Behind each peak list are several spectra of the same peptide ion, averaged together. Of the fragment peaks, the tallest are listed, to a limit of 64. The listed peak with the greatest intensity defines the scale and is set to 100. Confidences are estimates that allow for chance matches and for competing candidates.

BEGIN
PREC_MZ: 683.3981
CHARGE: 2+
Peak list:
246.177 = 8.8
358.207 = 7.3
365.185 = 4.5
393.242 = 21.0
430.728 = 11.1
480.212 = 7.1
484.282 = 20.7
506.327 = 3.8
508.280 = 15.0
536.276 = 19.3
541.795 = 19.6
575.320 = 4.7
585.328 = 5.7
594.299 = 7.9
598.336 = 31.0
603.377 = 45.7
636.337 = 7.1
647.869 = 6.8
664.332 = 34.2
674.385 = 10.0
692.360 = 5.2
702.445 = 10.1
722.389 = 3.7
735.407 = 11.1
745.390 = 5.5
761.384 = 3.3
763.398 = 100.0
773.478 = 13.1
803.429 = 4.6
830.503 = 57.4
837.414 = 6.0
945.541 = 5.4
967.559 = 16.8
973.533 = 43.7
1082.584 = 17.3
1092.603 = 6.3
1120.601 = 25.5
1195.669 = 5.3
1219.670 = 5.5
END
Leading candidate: AVIDHGAVPIFVK
Confidence: 99%
Modifications: none
Molecular formula: C65H104N16O16
Calculated monoisotopic mass: 1364.7816 Da
Order not fixed by the main ion series: none
Peak assignments: 246.18 y2, 358.21 internal PIF, 365.19 internal HGAV, 393.24 y3, 430.73 b9++, 484.28 y9++, 506.33 y4, 508.28 a5, 536.28 b5, 541.80 y10++, 598.34 y11++, 603.38 y5, 636.34 a7, 647.87 y12++, 664.33 b7, 674.39 precursor-H2O++, 702.45 y6, 735.41 a8, 745.39 b8-H2O, 763.40 b8, 773.48 y7, 830.50 y8, 945.54 a10, 967.56 y9, 973.53 b10, 1082.58 y10, 1092.60 a11, 1120.60 b11, 1195.67 y11, 1219.67 b12

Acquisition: Material from Zea mays was analysed. Fragmented by CID.